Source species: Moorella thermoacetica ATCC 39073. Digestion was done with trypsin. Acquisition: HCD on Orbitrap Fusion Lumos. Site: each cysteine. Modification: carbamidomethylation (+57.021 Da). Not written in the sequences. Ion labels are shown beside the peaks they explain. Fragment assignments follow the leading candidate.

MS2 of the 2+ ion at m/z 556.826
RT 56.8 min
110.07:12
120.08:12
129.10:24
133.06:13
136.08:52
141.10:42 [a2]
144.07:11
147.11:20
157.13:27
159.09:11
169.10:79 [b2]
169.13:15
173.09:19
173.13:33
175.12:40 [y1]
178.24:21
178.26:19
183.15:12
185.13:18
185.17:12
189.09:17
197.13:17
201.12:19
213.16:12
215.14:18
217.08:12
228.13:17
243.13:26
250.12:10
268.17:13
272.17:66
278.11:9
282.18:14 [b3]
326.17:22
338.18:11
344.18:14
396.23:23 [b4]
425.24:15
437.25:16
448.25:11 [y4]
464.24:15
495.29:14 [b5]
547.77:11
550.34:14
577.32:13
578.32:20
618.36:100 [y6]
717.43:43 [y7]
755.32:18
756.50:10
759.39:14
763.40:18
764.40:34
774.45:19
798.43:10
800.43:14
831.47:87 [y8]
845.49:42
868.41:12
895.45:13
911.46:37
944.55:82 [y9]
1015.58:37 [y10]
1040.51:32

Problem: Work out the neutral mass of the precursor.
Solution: Neutral mass = 2 × (m/z − 1.00728) = 1111.637 Da.

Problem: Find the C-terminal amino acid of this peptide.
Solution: Arginine [R].

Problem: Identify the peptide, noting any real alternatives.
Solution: PAINVGLSVSR
Certainty: 90%
Alternative assignments: APVAGVAMGLVK - 5%
More than one sequence is compatible with the scan.

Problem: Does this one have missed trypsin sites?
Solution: Missed cleavages: none.

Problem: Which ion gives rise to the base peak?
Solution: Peak at m/z 618.36, assigned y6: the last 6 residues (GLSVSR), charge 1+.